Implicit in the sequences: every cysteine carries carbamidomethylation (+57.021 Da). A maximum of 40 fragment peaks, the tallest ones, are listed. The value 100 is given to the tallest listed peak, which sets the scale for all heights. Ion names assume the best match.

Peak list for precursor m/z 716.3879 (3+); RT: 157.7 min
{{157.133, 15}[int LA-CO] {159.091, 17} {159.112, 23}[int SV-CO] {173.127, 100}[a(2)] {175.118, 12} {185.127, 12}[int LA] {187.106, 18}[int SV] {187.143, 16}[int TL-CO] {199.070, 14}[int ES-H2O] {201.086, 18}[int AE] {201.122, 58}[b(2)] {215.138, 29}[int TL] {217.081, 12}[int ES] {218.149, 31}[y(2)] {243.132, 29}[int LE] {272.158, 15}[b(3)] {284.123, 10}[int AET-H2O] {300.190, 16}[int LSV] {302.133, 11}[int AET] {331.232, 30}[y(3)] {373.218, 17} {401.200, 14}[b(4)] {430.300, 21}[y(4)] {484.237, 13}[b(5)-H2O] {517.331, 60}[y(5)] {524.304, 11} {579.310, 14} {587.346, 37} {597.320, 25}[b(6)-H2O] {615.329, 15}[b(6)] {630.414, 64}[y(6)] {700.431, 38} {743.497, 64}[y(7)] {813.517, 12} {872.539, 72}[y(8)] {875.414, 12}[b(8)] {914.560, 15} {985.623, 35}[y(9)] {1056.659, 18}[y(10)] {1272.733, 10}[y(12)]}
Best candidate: SLAETLMESEALEILSVLAK
Estimated confidence: 0.99
Mods: none; Formula: C94H163N21O33S; Monoisotopic mass: 2146.1443 Da; Protein's organism: Sparus aurata; Order taken from the database: S1-L2, T5-L6, M7-E8, S9-E10, A19-K20

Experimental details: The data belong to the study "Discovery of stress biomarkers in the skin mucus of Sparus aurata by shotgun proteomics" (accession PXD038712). Origin (species): Sparus aurata. Sample details: material: skin mucus; treatment: hypoxia. Digested with trypsin. The instrument used was Q Exactive.